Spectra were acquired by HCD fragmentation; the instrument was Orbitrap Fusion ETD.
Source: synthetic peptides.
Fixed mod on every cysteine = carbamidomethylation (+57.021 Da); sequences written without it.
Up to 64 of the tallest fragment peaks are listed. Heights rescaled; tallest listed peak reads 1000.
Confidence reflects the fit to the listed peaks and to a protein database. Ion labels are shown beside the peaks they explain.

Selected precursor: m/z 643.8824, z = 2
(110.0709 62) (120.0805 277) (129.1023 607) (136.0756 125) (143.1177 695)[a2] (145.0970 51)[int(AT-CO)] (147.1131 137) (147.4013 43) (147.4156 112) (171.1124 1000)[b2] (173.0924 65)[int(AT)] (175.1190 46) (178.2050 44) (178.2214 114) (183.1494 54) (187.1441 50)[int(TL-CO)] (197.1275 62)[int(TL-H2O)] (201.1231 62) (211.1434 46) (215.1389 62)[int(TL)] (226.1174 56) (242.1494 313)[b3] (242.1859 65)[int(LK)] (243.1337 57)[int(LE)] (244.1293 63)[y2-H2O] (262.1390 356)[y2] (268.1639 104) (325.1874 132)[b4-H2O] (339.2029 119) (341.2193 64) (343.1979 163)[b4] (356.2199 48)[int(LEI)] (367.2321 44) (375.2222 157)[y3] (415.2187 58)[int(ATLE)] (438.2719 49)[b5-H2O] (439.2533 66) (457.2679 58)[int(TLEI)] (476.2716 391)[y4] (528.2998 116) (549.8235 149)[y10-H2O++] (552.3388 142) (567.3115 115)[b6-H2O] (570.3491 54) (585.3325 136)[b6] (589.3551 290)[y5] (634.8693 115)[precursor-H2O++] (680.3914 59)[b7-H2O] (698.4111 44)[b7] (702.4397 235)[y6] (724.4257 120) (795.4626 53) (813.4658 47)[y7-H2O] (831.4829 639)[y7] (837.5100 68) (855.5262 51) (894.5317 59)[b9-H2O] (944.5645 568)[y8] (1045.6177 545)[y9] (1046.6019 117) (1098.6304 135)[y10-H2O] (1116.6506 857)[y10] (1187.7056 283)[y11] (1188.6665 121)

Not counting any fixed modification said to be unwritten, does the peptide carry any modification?
No, nothing to report.

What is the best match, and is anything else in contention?
VAATLEILTLKD (confidence 99%)